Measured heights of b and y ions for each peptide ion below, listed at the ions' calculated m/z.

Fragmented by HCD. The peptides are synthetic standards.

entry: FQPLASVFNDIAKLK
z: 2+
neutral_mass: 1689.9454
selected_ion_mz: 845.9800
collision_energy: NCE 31
peakList:
  147.113: 60  # y1
  260.197: 90  # y2
  276.134: 529  # b2
  373.187: 50  # b3
  388.292: 70  # y3
  459.329: 70  # y4
  486.271: 20  # b4
  557.308: 20  # b5
  572.413: 100  # y5
  603.348: 120  # y11++
  644.340: 10  # b6
  659.890: 90  # y12++
  687.440: 30  # y6
  708.417: 999  # y13++
  801.483: 120  # y7
  948.551: 380  # y8
  1047.620: 120  # y9
  1134.652: 350  # y10
  1205.689: 410  # y11
  1415.826: 539  # y13

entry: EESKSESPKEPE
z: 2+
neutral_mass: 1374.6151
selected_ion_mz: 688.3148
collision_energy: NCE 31
peakList:
  148.060: 80  # y1
  245.113: 150  # y2
  259.092: 170  # b2
  374.156: 999  # y3
  501.741: 70  # b9++
  561.251: 130  # b5
  614.788: 250  # b11++
  623.794: 170  # y11++
  815.378: 130  # y7
  1002.474: 410  # b9

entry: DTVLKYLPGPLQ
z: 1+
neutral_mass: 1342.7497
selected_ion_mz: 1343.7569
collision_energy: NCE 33
peakList:
  147.076: 30  # y1
  217.082: 30  # b2
  260.160: 10  # y2
  316.150: 280  # b3
  357.213: 130  # y3
  414.235: 80  # y4
  429.234: 260  # b4
  511.287: 999  # y5
  557.329: 80  # b5
  624.372: 190  # y6
  720.393: 440  # b6
  787.435: 10  # y7
  833.477: 310  # b7
  915.530: 40  # y8
  930.529: 20  # b8
  987.551: 10  # b9
  1028.614: 10  # y9
  1197.688: 20  # b11